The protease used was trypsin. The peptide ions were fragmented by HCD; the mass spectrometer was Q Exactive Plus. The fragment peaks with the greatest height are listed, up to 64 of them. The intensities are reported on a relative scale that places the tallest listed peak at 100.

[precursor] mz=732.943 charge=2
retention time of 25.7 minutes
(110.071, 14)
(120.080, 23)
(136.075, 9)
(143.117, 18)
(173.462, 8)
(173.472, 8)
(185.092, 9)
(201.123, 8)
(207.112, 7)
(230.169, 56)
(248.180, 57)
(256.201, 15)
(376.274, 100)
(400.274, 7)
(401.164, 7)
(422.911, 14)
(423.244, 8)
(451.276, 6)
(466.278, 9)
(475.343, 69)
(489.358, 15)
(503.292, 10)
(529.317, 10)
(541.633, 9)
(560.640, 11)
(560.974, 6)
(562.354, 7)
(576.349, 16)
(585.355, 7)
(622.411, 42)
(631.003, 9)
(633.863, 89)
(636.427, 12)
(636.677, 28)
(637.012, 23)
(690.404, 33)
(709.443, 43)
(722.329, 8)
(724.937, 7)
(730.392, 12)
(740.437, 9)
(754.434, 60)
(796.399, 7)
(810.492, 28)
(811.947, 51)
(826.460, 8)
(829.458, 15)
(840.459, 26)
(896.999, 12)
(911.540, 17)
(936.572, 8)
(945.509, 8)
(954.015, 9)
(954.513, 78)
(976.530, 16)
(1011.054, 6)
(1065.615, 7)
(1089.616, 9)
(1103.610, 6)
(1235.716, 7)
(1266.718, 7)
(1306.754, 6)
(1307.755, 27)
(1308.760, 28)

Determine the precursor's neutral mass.
Computed: 1463.871 Da. Method: (m/z − 1.00728) × 2.

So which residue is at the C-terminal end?
It is lysine (K).

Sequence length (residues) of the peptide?
9 residues in total.

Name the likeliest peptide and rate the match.
[+229.1629]-GIESNVFLK[+229.1629]
Confidence: 0.99

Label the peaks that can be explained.
y1 (376.274), cleaved tag (230.169), imm F (120.080), b7 (976.530), y2 (489.358), b6 (829.458), y3 (636.427), b5 (730.392), b3 (529.317), b8 (1089.616), y6 (936.572), y7 (1065.615), b2 (400.274)

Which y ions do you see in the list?
y1, y2, y3, y6 and y7.

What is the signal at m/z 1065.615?
Peak at m/z 1065.615, assigned y7: the last 7 residues (ESNVFLK), charge 1+.